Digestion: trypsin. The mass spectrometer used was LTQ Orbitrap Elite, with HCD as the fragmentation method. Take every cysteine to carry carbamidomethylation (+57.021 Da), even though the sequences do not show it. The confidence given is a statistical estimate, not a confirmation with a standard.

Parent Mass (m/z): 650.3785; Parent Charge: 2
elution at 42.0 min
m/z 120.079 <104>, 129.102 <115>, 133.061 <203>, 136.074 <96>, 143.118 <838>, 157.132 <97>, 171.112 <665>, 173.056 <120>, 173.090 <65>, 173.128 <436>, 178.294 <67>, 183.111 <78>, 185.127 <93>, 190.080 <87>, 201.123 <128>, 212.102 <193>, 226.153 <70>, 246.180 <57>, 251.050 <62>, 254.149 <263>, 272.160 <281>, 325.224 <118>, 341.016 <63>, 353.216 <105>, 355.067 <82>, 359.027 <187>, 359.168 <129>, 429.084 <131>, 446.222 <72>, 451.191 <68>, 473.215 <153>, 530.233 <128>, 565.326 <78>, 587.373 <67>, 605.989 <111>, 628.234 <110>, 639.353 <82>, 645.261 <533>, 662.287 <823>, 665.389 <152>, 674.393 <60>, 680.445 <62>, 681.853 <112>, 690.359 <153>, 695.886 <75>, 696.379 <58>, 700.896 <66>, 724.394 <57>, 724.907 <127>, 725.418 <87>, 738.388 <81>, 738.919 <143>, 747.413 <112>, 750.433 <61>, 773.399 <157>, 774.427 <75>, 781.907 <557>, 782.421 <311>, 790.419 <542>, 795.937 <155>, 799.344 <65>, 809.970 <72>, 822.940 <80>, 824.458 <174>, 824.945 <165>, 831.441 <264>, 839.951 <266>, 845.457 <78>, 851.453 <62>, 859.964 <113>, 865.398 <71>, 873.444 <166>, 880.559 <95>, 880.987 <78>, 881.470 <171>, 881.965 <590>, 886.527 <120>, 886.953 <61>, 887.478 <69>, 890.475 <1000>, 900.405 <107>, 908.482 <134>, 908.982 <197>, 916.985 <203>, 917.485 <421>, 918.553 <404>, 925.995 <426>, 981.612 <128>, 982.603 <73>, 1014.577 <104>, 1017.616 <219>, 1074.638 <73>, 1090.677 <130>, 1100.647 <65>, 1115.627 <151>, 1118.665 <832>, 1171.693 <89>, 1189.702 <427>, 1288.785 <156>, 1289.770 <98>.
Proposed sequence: IATGADAILIDVK (highly likely)
Modified residues: none
Molecular formula: C58H102N14O19
Share of listed intensity explained: 4%
Bond coverage: 5 of 12
Order not fixed by the main ion series: I1-A2, G4-A5, D6-I8, L9-D11, V12-K13
Fragment ions: 1115.627 -> y11; 886.527 -> y8; 129.102 -> y1-H2O; 1014.577 -> y10; 157.132 -> a2; 185.127 -> b2; 587.373 -> y5; 246.180 -> y2